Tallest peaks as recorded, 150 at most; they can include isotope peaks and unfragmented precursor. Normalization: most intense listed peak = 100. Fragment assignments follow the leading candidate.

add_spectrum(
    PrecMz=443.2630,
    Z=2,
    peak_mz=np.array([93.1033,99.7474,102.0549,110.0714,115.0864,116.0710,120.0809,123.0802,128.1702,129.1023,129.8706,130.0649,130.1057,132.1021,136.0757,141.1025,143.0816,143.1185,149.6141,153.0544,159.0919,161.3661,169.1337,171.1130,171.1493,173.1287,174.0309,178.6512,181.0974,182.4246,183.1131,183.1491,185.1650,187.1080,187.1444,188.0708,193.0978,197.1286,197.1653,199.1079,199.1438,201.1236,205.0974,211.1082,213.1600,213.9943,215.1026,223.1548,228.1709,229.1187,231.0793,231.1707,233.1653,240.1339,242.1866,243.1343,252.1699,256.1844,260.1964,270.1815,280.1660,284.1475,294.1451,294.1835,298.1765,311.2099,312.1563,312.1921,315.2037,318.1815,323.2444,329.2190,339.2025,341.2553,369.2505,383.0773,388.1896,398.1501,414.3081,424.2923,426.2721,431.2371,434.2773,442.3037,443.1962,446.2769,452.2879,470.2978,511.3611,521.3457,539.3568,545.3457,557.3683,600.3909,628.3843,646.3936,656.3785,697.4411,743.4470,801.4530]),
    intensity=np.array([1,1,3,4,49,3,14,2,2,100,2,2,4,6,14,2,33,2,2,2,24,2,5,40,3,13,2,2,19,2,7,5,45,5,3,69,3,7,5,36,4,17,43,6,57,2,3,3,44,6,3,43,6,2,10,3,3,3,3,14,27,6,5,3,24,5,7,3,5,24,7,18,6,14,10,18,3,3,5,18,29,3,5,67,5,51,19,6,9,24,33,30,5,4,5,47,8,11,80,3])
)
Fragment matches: 205.0974 [y1], 318.1815 [y2], 446.2769 [y3], 545.3457 [y4], 646.3936 [y5], 743.4470 [y6], 143.0816 [b2], 240.1339 [b3], 628.3843 [y5-H2O], 115.0864 [a2], 280.1660 [internal PTV-H2O], 298.1765 [internal PTV], 311.2099 [internal TVK-H2O], 329.2190 [internal TVK], 341.2553 [internal VKL], 426.2721 [internal PTVK], 442.3037 [internal TVKL], 539.3568 [internal PTVKL], 159.0919 [immonium W]
Call: AAPTVKLW (0.99)
PTMs: none | Formula: C43H68N10O10 | Theoretical neutral mass: 884.5120 Da | Error: -0.6 ppm | Bond coverage: 6 of 7 | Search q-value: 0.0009 | Protein match: Probable methylmalonate-semialdehyde/malonate-semialdehyde dehydrogenase [acylating], mitochondrial (alh-8, P52713) | Residues: 26-33 | Organism: Caenorhabditis elegans | Observed mass: 884.511 Da | Specificity: one end was not made by the enzyme | Order not fixed by the main ion series: none

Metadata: The sample was taken from Caenorhabditis elegans. Experimental condition: strain: syp-4::ha(ie29); gfp::cosa-1(meIs8); genotype: HA-tagged SYP-4, GFP-tagged COSA-1; material: meiotic nuclei from germline; time: young adult (48 hours after L1); medium: peptone-enriched nematode growth medium with E. coli OP50; treatment: bait: anti-HA antibody (SYP-4::HA); extract: anti-HA immunoprecipitation, in-gel digestion. Peptides were generated by digestion with chymotrypsin.